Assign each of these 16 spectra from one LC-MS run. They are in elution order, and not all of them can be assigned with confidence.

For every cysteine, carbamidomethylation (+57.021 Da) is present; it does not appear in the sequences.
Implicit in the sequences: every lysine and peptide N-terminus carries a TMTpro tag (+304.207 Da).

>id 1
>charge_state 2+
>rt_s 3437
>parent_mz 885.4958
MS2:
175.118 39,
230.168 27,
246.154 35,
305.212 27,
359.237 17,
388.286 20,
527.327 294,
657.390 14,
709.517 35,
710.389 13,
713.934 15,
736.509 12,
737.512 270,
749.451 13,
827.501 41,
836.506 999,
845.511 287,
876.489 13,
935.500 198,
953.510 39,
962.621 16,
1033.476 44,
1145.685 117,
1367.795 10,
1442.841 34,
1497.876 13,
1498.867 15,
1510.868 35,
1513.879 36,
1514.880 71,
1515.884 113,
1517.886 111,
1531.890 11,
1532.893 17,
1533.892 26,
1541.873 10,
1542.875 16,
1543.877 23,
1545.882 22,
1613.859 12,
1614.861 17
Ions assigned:
y1 +R: 175.118
y2 +A: 246.154
y3 +L: 359.237
y5 +PA: 527.327
y11: 1033.476
b1 +K: 737.512
b4 +PGA: 962.621
y8-H3PO4: 710.389
y11-H3PO4: 935.500
b7-H3PO4: 1145.685
b9-H3PO4++: 657.390
b10-H3PO4++: 713.934
b11-H3PO4++: 749.451
a1: 709.517
precursor-H3PO4++: 836.506
precursor-H2O++: 876.489
intact tag: 305.212
Call: KPGAGGS[Phospho]PALAR
Reliability: high
Close rivals: none

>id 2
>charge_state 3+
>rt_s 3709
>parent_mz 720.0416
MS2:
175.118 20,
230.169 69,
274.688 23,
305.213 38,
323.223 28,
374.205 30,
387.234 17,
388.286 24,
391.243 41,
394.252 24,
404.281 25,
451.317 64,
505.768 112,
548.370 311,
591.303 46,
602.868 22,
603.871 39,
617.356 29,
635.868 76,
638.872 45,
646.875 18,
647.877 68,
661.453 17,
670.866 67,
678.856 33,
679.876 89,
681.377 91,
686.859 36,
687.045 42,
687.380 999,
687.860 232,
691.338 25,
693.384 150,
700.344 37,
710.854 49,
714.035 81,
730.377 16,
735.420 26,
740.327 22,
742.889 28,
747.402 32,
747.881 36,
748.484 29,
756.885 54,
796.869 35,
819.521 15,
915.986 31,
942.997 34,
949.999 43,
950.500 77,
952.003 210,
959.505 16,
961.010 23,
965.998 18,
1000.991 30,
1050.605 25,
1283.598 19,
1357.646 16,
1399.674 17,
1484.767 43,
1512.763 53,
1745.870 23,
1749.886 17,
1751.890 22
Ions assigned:
y1 +K: 451.317
y2 +P: 548.370
y2++: 274.688
y3 +I: 661.453
y4 +S: 748.484
y5 +A: 819.521
y8 +GSS: 1050.605
b4: 591.303
b5 +R: 747.402
b5++: 374.205
y12-H3PO4++: 735.420
b5-NH3: 730.377
b8-H3PO4++: 505.768
b13-H3PO4: 1399.674
b13-H3PO4++: 700.344
b13-H2O++: 740.327
b14-H3PO4: 1512.763
b14-H3PO4++: 756.885
b14-H2O++: 796.869
precursor-H3PO4+++: 687.380
precursor-H2O+++: 714.035
intact tag: 305.213
Call: GGGDRPPS[Phospho]GSSASIPK
Reliability: fairly high
Close rivals: none

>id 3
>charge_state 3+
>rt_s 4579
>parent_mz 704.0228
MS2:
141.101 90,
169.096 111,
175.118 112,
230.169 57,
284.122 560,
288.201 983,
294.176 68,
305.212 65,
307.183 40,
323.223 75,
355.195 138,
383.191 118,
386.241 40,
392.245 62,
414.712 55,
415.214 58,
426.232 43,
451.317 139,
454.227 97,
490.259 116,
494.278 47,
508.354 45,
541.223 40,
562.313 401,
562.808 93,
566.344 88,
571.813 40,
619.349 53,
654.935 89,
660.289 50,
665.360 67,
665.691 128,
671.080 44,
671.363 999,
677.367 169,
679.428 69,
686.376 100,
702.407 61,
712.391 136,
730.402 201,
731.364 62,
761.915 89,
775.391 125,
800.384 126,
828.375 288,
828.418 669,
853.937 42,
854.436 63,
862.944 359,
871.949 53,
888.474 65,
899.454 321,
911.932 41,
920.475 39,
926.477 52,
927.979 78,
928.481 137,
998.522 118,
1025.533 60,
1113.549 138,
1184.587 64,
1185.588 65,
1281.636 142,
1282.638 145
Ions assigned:
y1 +R: 175.118
y2 +L: 288.201
y4 +SD: 490.259
y7 +GLD: 775.391
y8 +I: 888.474
y9 +H: 1025.533
b13++: 911.932
b4-H3PO4++: 386.241
b6-H3PO4++: 494.278
b7-H3PO4++: 562.808
b8-H3PO4++: 619.349
b11-H3PO4++: 761.915
b13-H3PO4++: 862.944
precursor-H3PO4+++: 671.363
intact tag: 305.212
Call: LRQS[Phospho]SEHIGLDSDLR
Reliability: medium
Close rivals: LRQSS[Phospho]EHIGLDSDLR, very low

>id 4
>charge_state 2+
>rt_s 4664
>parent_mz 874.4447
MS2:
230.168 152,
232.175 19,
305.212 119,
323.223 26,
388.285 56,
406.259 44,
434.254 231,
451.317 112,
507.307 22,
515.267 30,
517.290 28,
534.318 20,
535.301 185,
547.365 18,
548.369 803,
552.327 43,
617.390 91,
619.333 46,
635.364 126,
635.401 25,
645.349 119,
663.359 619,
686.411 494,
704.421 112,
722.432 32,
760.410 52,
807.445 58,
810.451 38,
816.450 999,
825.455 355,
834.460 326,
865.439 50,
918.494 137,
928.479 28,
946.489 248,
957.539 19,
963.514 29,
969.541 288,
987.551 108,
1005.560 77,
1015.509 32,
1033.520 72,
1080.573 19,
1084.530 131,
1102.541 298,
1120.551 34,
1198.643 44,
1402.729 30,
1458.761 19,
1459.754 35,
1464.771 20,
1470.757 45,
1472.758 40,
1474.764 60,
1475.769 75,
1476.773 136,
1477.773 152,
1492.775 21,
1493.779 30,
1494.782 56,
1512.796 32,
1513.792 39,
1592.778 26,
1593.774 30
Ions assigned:
y1 +K: 451.317
y2 +P: 548.369
b1 +E: 434.254
b2 +T: 535.301
b3 +Q: 663.359
b4 +P: 760.410
b5 +W: 946.489
b6 +S: 1033.520
y3-H3PO4: 617.390
y4-H3PO4: 704.421
y6-H3PO4: 987.551
b2-H2O: 517.290
b3-H2O: 645.349
b5-H2O: 928.479
b6-H2O: 1015.509
b7-H3PO4: 1102.541
a1: 406.259
a2: 507.307
a3: 635.364
a5: 918.494
precursor-H3PO4++: 825.455
precursor-H2O++: 865.439
intact tag: 305.212
Call: ETQPWSS[Phospho]PK
Reliability: fairly high
Close rivals: none

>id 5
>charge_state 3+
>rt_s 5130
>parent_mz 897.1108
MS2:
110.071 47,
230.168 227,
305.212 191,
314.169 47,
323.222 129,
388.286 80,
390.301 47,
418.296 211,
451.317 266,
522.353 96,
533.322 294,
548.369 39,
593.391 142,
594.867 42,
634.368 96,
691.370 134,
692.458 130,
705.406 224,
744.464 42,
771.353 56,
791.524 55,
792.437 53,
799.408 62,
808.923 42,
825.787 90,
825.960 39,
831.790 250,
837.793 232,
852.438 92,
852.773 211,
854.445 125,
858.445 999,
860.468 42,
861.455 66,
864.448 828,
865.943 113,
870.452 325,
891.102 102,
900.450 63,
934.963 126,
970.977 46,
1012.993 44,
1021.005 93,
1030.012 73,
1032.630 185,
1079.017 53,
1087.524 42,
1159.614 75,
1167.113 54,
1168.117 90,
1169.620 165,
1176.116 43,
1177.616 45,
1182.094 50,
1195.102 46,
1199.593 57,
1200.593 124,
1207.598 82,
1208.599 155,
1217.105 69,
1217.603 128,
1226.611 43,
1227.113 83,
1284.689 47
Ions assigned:
y1 +K: 451.317
y2 +A: 522.353
y3 +A: 593.391
y4 +V: 692.458
y5 +V: 791.524
y8 +PGS: 1032.630
y9++ +R: 594.867
y12++ +GY[Phospho]Q: 808.923
y13++ +N: 865.943
b1 +L: 418.296
b2 +D: 533.322
b3 +T: 634.368
b4 +A: 705.406
b5 +S: 792.437
y14-H3PO4++: 900.450
y17-H3PO4++: 1030.012
y18-H3PO4++: 1087.524
b6-H3PO4: 861.455
a1: 390.301
precursor-H3PO4+++: 864.448
precursor-H2O+++: 891.102
intact tag: 305.212
Call: LDTASS[Phospho]NGY[Phospho]QRPGSVVAAK
Reliability: high
Close rivals: none

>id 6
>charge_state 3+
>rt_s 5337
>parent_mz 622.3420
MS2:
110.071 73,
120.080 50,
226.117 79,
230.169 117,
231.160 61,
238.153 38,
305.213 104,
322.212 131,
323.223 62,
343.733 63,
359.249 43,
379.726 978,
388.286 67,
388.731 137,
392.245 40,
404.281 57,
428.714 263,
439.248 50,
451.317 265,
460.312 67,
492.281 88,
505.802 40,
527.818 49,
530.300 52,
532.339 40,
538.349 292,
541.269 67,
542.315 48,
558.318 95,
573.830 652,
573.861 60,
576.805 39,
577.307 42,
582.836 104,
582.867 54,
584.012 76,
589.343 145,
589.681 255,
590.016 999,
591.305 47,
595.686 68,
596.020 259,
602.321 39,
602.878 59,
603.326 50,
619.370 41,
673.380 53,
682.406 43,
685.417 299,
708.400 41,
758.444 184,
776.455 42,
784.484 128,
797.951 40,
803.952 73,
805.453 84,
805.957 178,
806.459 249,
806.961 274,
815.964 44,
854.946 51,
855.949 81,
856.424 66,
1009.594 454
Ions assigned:
y1 +K: 451.317
y2 +S: 538.349
y3 +F: 685.417
y4 +V: 784.484
y6 +PQ: 1009.594
b1++ +R: 231.160
b4 +IS[Phospho]D: 856.424
b4++: 428.714
b6++ +PQ: 541.269
b3-H3PO4++: 322.212
b4-H3PO4: 758.444
b4-H3PO4++: 379.726
b6-H3PO4++: 492.281
precursor-H3PO4+++: 589.681
PQ internal: 226.117
immonium F: 120.080
intact tag: 305.213
Call: RIS[Phospho]DPQVFSK
Reliability: high
Close rivals: none

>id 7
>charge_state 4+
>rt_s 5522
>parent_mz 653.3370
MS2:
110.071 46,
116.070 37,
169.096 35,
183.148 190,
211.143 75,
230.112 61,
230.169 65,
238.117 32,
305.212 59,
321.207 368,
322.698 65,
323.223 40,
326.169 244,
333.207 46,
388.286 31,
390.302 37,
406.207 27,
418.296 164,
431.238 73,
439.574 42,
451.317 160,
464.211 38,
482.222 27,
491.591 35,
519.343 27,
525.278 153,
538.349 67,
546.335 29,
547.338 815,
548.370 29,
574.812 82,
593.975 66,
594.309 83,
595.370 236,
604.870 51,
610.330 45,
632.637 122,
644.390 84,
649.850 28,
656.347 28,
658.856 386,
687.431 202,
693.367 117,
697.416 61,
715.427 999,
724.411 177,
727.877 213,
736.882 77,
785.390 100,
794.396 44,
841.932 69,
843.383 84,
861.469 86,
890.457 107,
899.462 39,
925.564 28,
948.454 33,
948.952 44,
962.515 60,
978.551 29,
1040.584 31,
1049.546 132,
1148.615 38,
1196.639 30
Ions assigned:
y1 +K: 451.317
y2 +S: 538.349
y3 +G: 595.370
y4 +E: 724.411
y5 +H: 861.469
y5++: 431.238
y6 +T: 962.515
y7 +S: 1049.546
y7++: 525.278
y8 +V: 1148.615
y8++: 574.812
y9++ +A: 610.330
y10++ +P: 658.856
y10+++: 439.574
y13++ +DSS[Phospho]: 843.383
y15++ +PL: 948.454
y15+++: 632.637
b1 +L: 418.296
b2 +E: 547.338
b3 +P: 644.390
b4 +A: 715.427
b6 +PL: 925.564
b7 +D: 1040.584
y10-H2O++: 649.850
y11-H3PO4++: 693.367
y12-H3PO4++: 736.882
y13-H3PO4++: 794.396
y15-H3PO4++: 899.462
b4-H2O: 697.416
b9-H3PO4: 1196.639
a1: 390.302
a2: 519.343
a4: 687.431
PA internal: 169.096
PL-CO internal: 183.148
PL internal: 211.143
PLD internal: 326.169
immonium H: 110.071
intact tag: 305.212
y15++ isotope: 948.952
Call: LEPAPLDSS[Phospho]PAVSTHEGSK
Reliability: fairly high
Close rivals: none

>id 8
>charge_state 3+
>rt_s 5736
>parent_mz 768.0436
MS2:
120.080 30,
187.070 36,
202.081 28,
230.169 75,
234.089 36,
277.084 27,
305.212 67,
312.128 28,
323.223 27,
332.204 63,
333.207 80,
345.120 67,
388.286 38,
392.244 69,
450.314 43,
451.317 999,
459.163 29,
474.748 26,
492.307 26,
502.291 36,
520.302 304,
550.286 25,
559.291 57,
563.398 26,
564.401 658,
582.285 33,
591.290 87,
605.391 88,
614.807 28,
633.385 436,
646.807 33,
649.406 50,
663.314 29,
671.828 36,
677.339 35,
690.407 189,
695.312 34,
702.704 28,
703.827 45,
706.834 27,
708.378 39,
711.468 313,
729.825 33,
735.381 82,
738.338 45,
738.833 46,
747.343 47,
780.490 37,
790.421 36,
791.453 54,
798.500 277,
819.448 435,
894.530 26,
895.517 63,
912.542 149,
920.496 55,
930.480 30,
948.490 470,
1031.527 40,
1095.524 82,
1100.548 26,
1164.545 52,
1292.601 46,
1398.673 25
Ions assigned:
y1 +K: 451.317
y2 +I: 564.401
y3 +F: 711.468
y4 +S: 798.500
y5 +N: 912.542
b1 +S: 392.244
b2 +Q: 520.302
b3 +I: 633.385
b4 +G: 690.407
b5 +E: 819.448
b6 +E: 948.490
b7 +M[Oxidation]: 1095.524
y4-H2O: 780.490
y5-H2O: 894.530
y5-NH3: 895.517
b2-H2O: 502.291
b6-H2O: 930.480
b7-CH4SO: 1031.527
b8-H3PO4: 1164.545
b9-H3PO4: 1292.601
a2: 492.307
a3: 605.391
a5: 791.453
a6: 920.496
precursor-H3PO4+++: 735.381
GE internal: 187.070
NS internal: 202.081
EM[Oxidation] internal: 277.084
immonium F: 120.080
intact tag: 305.212
Call: SQIGEEM[Oxidation]S[Phospho]QNSFIK
Reliability: high
Close rivals: none

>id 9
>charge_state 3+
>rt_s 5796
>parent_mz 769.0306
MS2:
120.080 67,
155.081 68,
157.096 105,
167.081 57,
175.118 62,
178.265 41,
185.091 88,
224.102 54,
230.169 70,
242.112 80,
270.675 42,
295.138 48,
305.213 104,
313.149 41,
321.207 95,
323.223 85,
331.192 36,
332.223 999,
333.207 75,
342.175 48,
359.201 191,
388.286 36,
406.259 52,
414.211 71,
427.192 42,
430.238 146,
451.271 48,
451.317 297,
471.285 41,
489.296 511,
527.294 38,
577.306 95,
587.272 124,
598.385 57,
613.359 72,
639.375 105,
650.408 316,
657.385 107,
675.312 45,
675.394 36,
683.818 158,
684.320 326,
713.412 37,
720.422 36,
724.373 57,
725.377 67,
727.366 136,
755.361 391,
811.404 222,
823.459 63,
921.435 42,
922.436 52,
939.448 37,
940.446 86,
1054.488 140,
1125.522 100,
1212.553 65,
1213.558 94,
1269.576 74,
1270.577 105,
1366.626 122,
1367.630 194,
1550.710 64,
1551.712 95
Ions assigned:
y1 +R: 175.118
y3 +PS: 359.201
y4 +A: 430.238
y5 +F: 577.306
y6 +F: 724.373
y7 +S: 811.404
y8 +E: 940.446
y9 +N: 1054.488
y10 +A: 1125.522
y11 +S: 1212.553
y12 +G: 1269.576
y13 +P: 1366.626
y13++: 683.818
y15 +PS: 1550.710
b1 +T: 406.259
b2 +T[Phospho]: 587.272
b3 +P: 684.320
b4 +A: 755.361
b6 +PS: 939.448
y3-NH3: 342.175
y8-H2O: 922.436
b2-H3PO4: 489.296
b4-H3PO4: 657.385
b6-H2O: 921.435
a4: 727.366
PG internal: 155.081
PS-CO internal: 157.096
PS-H2O internal: 167.081
PS internal: 185.091
SPG-H2O internal: 224.102
SPG internal: 242.112
PGSA internal: 313.149
PGSAN internal: 427.192
immonium F: 120.080
intact tag: 305.213
y11 isotope: 1213.558
y12 isotope: 1270.577
y13 isotope: 1367.630
y15 isotope: 1551.712
Call: TT[Phospho]PAPSPGSANESFFAPSR
Reliability: high
Close rivals: none

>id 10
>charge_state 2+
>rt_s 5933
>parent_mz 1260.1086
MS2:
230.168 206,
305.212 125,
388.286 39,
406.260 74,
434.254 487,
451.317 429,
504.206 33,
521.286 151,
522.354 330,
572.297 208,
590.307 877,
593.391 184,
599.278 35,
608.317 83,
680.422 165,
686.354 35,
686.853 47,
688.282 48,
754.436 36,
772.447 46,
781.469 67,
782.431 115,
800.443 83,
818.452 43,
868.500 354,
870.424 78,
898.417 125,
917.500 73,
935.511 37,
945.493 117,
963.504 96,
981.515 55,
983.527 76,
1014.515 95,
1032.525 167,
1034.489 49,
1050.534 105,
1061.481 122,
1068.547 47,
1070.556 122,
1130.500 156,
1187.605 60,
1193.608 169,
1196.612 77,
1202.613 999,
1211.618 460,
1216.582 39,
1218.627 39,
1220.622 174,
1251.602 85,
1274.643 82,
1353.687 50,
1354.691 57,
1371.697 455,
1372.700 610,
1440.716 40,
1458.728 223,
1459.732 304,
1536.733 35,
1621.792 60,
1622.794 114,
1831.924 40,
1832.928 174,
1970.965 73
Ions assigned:
y1 +K: 451.317
y2 +A: 522.354
y3 +A: 593.391
y4 +S: 680.422
y5 +T: 781.469
y6 +S: 868.500
y7 +D: 983.527
y8 +S: 1070.556
y10 +GF: 1274.643
y11 +P: 1371.697
y11++: 686.354
y12 +S: 1458.728
y13 +Y: 1621.792
y15 +PL: 1831.924
b1 +E: 434.254
b2 +S: 521.286
b3 +S[Phospho]: 688.282
b5 +PL: 898.417
b6 +Y: 1061.481
y11-H2O: 1353.687
y12-H2O: 1440.716
b3-H3PO4: 590.307
b5-H3PO4: 800.443
b6-H3PO4: 963.504
b7-H3PO4: 1050.534
b7-H2O: 1130.500
a1: 406.260
a5: 870.424
precursor-NH3++: 1251.602
PGFSD internal: 504.206
intact tag: 305.212
y11++ isotope: 686.853
y11-H2O isotope: 1354.691
y11 isotope: 1372.700
y12 isotope: 1459.732
y13 isotope: 1622.794
Call: ESS[Phospho]PLYSPGFSDSTSAAK
Reliability: high
Close rivals: none

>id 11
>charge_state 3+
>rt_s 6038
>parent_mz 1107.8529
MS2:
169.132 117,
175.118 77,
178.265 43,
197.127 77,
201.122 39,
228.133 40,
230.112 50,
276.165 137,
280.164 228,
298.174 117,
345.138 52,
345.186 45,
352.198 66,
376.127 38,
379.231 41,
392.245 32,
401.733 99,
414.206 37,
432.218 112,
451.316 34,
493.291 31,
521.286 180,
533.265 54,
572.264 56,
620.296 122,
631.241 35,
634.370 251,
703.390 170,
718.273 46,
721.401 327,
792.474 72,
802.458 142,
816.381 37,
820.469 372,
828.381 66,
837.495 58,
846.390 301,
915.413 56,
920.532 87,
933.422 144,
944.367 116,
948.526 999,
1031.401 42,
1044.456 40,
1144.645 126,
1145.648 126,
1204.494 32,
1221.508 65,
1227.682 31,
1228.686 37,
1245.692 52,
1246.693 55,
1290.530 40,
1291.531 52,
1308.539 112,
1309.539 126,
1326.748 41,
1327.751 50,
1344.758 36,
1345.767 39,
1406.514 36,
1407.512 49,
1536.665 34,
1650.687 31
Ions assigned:
y1 +R: 175.118
y2 +T: 276.165
y5 +TSS[Phospho]: 631.241
y6 +S: 718.273
y8 +PE: 944.367
y9 +S: 1031.401
y12 +SCQ: 1406.514
b1 +S: 392.245
b2 +E: 521.286
b3 +I: 634.370
b4 +S: 721.401
b5 +V: 820.469
b6 +Q: 948.526
b8 +PV: 1144.645
b9 +T: 1245.692
b10 +V: 1344.758
y3-H3PO4: 345.186
y4-H3PO4: 432.218
y5-H3PO4: 533.265
y6-H3PO4: 620.296
y8-H3PO4: 846.390
y9-H3PO4: 933.422
y11-H3PO4: 1221.508
y12-H3PO4: 1308.539
y15-H3PO4: 1650.687
b4-H2O: 703.390
b5-H2O: 802.458
b9-H2O: 1227.682
b10-H2O: 1326.748
a2: 493.291
a5: 792.474
a6: 920.532
PV-CO internal: 169.132
PV internal: 197.127
IS internal: 201.122
VQ internal: 228.133
TQ internal: 230.112
PVT-H2O internal: 280.164
PVT internal: 298.174
TQD internal: 345.138
SCQ internal: 376.127
b8 isotope: 1145.648
b9-H2O isotope: 1228.686
b9 isotope: 1246.693
y12-H3PO4 isotope: 1309.539
b10-H2O isotope: 1327.751
b10 isotope: 1345.767
y12 isotope: 1407.512
Call: SEISVQPVTVTQDNLSCQSPESTSS[Phospho]TR
Reliability: fairly high
Close rivals: none

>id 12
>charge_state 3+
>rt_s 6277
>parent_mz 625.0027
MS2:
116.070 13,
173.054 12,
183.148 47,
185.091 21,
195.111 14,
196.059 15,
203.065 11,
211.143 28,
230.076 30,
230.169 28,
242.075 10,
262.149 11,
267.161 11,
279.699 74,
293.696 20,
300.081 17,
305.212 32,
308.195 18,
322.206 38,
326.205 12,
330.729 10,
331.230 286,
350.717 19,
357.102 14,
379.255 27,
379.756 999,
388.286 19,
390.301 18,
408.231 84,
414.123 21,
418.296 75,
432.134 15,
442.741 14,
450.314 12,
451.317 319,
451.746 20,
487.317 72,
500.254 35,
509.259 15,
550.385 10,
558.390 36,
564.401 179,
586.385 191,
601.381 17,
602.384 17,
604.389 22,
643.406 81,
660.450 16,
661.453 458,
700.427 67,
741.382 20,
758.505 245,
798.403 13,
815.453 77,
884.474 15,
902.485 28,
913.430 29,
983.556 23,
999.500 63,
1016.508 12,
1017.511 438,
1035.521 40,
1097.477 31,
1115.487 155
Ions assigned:
y1 +K: 451.317
y2 +L: 564.401
y3 +P: 661.453
y3++: 331.230
y4 +P: 758.505
y4++: 379.756
b1 +L: 418.296
b4 +S[Phospho]VG: 741.382
b5 +G: 798.403
b6 +D: 913.430
b8 +SD: 1115.487
b2-H3PO4: 487.317
b3-H3PO4: 586.385
b4-H3PO4: 643.406
b5-H3PO4: 700.427
b6-H3PO4: 815.453
b7-H3PO4: 902.485
b8-H3PO4: 1017.511
b8-H2O: 1097.477
a1: 390.301
GD internal: 173.054
PL-CO internal: 183.148
PP internal: 195.111
DS internal: 203.065
PL internal: 211.143
GGD internal: 230.076
PPL internal: 308.195
intact tag: 305.212
Call: LS[Phospho]VGGDSDPPLK
Reliability: high
Close rivals: none

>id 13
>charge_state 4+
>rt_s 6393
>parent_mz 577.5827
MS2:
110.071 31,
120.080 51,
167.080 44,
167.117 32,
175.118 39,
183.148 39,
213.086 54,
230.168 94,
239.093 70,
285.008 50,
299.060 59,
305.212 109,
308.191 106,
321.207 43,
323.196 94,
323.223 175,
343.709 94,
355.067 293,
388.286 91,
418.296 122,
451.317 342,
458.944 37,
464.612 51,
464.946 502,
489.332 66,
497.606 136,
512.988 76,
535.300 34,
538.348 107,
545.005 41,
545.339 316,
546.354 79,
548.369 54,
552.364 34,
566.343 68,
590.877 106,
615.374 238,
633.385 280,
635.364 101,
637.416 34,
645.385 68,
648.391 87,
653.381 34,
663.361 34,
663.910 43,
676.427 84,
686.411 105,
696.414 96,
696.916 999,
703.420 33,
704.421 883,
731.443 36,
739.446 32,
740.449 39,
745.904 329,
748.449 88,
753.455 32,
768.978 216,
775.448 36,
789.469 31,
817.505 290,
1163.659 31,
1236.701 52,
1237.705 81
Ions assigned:
y1 +K: 451.317
y2 +D: 566.343
y7++: 745.904
y7+++: 497.606
y8+++ +L: 535.300
b1 +L: 418.296
b2 +A: 489.332
b3 +G: 546.354
b4 +S: 633.385
b5 +A: 704.421
b6 +L: 817.505
b9++ +PDK: 731.443
y3-H3PO4: 635.364
y4-H3PO4: 748.449
y5-H3PO4++: 590.877
y6-H3PO4++: 648.391
y7-H3PO4++: 696.916
y8-H3PO4++: 753.455
b4-H2O: 615.374
b5-H2O: 686.411
a5: 676.427
PD internal: 213.086
PDK internal: 645.385
intact tag: 305.212
Call: LAGSALPDKLS[Phospho]DK
Reliability: high
Close rivals: none

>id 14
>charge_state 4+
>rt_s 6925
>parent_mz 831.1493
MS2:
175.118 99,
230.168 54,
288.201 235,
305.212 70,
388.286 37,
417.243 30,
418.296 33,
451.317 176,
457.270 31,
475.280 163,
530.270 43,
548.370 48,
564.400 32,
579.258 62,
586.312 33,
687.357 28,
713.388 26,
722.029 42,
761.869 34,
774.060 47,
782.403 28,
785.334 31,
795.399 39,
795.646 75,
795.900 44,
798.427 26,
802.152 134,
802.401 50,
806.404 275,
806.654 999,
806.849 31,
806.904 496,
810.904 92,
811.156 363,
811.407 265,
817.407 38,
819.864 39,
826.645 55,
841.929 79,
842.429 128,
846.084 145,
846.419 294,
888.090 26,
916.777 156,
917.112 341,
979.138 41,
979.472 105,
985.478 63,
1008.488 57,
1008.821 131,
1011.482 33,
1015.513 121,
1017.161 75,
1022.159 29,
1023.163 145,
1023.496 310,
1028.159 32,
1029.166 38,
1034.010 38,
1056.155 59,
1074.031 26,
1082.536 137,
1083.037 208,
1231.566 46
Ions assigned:
y1 +R: 175.118
y2 +I: 288.201
y3 +E: 417.243
y8: 1015.513
y9++ +R: 586.312
y13++: 841.929
y16++ +ASE: 985.478
y17++ +P: 1034.010
y18++ +P: 1082.536
y18+++: 722.029
y19+++ +R: 774.060
y21+++ +SE: 846.084
y23+++ +PD: 916.777
b4: 785.334
b7++ +SER: 579.258
b12++: 819.864
y18-NH3++: 1074.031
b2-H3PO4: 475.280
b4-H3PO4: 687.357
b7-H3PO4++: 530.270
precursor-H3PO4++++: 806.404
precursor-NH3++++: 826.645
intact tag: 305.212
precursor-H3PO4++++ isotope: 806.654
precursor-H3PO4++++ 2nd isotope: 806.904
y13++ isotope: 842.429
y21+++ isotope: 846.419
y23+++ isotope: 917.112
y18++ isotope: 1083.037
Call: TS[Phospho]PDSERPPASEPVWERPWSVEEIR as its M+1 isotope
Reliability: fairly high
Close rivals: T[Phospho]SPDSERPPASEPVWERPWSVEEIR as its M+1 isotope, very low

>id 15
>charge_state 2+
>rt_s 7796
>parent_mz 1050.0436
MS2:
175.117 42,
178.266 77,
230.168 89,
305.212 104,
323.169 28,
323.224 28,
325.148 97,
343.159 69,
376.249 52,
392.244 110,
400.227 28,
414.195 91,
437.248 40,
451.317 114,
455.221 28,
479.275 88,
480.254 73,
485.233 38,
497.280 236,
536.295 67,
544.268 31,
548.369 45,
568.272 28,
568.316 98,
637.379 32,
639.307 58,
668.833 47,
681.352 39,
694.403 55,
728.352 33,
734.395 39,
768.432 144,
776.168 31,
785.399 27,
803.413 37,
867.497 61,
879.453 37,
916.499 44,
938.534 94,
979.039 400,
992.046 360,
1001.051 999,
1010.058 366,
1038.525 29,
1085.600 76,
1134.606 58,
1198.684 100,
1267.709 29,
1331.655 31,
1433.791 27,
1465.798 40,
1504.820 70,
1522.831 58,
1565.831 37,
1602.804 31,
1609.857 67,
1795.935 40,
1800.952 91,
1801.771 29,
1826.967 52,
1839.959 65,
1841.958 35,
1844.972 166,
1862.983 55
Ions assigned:
y1 +R: 175.117
y4 +PGA: 400.227
y5 +P: 497.280
y6 +A: 568.316
y8 +TV: 768.432
y9 +V: 867.497
y10 +A: 938.534
y11 +F: 1085.600
y12 +L: 1198.684
b1 +S: 392.244
b2 +S: 479.275
b3 +G: 536.295
b5 +PT: 734.395
b10: 1331.655
b13 +TVA: 1602.804
y5-NH3: 480.254
y13-H3PO4: 1267.709
y15-H3PO4: 1465.798
y16-H3PO4: 1522.831
y17-H3PO4: 1609.857
b6-H3PO4: 803.413
b7-H3PO4: 916.499
b9-H3PO4: 1134.606
b12-H3PO4: 1433.791
b13-H3PO4: 1504.820
precursor-H3PO4++: 1001.051
APPG internal: 323.169
SGPT internal: 343.159
intact tag: 305.212
Call: SSGPTS[Phospho]LFAVTVAPPGAR
Reliability: high
Close rivals: none

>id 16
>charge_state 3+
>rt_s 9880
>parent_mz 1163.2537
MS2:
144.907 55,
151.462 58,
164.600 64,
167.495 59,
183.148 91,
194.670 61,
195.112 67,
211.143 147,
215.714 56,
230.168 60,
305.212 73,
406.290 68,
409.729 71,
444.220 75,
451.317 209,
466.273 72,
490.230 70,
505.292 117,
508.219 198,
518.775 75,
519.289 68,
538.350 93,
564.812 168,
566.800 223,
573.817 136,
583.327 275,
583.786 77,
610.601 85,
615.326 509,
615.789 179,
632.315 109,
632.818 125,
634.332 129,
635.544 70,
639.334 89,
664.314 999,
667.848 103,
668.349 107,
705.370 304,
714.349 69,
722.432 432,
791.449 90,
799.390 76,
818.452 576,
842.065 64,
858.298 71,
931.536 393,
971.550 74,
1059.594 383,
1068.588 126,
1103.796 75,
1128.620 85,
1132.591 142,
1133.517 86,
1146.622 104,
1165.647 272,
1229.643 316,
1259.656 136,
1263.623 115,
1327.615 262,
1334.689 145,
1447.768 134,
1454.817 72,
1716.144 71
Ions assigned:
y1 +K: 451.317
y2 +S: 538.350
y4 +PS: 722.432
y7 +PM[Oxidation]S[Phospho]: 1133.517
y8++ +P: 615.789
y9 +P: 1327.615
y9++: 664.314
b2 +EA: 505.292
b3 +E: 634.332
b4 +A: 705.370
b5 +L: 818.452
b6 +L: 931.536
b7 +Q: 1059.594
b8 +S: 1146.622
b10 +MG: 1334.689
b11 +L: 1447.768
y5-H3PO4: 791.449
y8-H3PO4: 1132.591
y8-H3PO4++: 566.800
y8-CH4SO++: 583.786
y9-H3PO4: 1229.643
y9-CH4SO: 1263.623
y9-H3PO4++: 615.326
y9-CH4SO++: 632.315
b8-H2O: 1128.620
b9-H2O: 1259.656
PI-CO internal: 183.148
PP internal: 195.112
PI internal: 211.143
intact tag: 305.212
y9-CH4SO++ isotope: 632.818
Call: EAEALLQSMGLTTDSPIVPPPM[Oxidation]S[Phospho]PSSK
Reliability: high
Close rivals: none

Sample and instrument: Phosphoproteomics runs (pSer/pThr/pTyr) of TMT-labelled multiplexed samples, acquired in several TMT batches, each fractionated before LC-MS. For digestion, trypsin was used. Spectra were acquired by HCD fragmentation.